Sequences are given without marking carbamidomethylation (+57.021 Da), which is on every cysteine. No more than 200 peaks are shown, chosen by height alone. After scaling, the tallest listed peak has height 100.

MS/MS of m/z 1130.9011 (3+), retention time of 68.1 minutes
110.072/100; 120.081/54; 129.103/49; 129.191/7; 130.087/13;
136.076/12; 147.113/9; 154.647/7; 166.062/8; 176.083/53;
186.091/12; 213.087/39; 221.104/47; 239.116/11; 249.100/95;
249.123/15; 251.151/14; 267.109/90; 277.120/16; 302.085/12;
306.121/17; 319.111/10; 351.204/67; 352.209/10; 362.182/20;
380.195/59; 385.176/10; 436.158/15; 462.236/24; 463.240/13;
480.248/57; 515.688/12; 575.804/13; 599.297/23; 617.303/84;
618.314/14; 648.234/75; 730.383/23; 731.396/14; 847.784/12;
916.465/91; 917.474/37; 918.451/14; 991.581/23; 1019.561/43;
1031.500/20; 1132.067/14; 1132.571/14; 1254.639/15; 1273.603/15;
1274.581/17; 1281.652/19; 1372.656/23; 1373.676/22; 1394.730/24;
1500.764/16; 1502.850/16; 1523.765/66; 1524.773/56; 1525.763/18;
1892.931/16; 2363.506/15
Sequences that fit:
  EHLLREQIMMLEHTQKVQNDWLHEGFK at M+1, probable
Modified residues: none
Chemical formula: C150H233N43O43S2
Matched intensity: 69%
Taxon: Homo sapiens
Observed mass: 3389.681 Da (M+1 peak)
Ion assignments: immonium H at 110.072, immonium F at 120.081, y1-H2O at 129.103, y1-NH3 at 130.087, y1 at 147.113, a2 at 239.116, b2-H2O at 249.100, internal-HL at 251.151, b2 at 267.109, y3 at 351.204, y3 isotope at 352.209, b3-H2O at 362.182, b3 at 380.195, y4-H2O at 462.236, y4-H2O isotope at 463.240, y4 at 480.248, b9^2 at 575.804, y5-H2O at 599.297, y5 at 617.303, y6 at 730.383, y7 at 916.465, y7 isotope at 917.474, b8 at 1019.561, y8 at 1031.500, y10 at 1273.603, b10 at 1281.652, y11 at 1372.656, b11 at 1394.730, y12 at 1500.764, b12 at 1523.765, b12 isotope at 1524.773, b12 2nd isotope at 1525.763

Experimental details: Taxon: Homo sapiens. enzyme=trypsin. Precursor fragmentation: HCD.